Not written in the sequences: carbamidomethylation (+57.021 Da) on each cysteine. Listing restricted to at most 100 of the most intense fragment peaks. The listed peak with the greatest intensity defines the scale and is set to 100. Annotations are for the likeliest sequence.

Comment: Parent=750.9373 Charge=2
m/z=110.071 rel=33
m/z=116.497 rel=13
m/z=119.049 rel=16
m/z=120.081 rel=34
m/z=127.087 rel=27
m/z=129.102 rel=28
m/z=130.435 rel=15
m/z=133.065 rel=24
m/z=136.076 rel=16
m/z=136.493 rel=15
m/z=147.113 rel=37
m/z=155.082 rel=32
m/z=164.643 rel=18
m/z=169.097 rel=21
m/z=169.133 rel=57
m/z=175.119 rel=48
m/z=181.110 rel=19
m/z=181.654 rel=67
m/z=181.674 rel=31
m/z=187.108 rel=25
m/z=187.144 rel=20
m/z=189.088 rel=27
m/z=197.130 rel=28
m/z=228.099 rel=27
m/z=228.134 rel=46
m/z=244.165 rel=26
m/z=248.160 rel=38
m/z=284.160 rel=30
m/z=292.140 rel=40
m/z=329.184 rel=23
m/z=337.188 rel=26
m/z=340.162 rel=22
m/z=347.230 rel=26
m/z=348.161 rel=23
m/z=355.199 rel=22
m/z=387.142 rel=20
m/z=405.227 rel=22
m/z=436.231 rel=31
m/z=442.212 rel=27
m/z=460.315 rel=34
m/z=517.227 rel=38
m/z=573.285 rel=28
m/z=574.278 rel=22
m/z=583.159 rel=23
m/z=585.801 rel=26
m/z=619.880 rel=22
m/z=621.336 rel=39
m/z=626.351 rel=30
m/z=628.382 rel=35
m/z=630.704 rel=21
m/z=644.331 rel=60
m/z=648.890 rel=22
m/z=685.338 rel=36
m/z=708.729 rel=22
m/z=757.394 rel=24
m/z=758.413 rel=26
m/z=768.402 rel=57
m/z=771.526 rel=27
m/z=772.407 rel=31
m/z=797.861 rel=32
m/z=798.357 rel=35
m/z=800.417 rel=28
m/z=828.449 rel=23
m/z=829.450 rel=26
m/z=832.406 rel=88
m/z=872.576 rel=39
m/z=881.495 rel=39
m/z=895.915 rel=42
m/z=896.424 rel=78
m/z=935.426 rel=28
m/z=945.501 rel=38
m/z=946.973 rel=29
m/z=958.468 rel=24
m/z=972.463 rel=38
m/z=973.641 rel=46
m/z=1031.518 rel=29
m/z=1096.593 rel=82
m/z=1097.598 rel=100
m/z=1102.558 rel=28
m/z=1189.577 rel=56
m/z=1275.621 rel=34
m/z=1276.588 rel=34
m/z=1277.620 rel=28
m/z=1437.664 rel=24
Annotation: [(973.641, "y(9)"), (872.576, "y(8)"), (248.160, "y(2)"), (147.113, "y(1)"), (628.382, "y(12)(2+)"), (460.315, "y(4)"), (129.102, "y(1)-H2O"), (189.088, "b(2)"), (771.526, "y(7)"), (228.099, "b(3)-H2O"), (347.230, "y(3)"), (619.880, "y(12)-NH3(2+)")]
Rank 1: STGPANTTLVVIVTK, probability 90%
Modifications: none
Molecular formula: C66H117N17O22
Calculated monoisotopic mass: 1499.8559 Da
Share of listed intensity explained: 14%
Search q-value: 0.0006
Species: Mycobacterium tuberculosis
Stretches of unproven order: S1-T2, P4-N6, L9-V11

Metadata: Organism(s): Mycobacterium tuberculosis H37Rv. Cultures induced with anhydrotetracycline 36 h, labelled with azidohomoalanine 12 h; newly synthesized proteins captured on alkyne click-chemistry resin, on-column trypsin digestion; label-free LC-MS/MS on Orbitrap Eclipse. Proteolysis: trypsin. Acquired on Orbitrap Eclipse.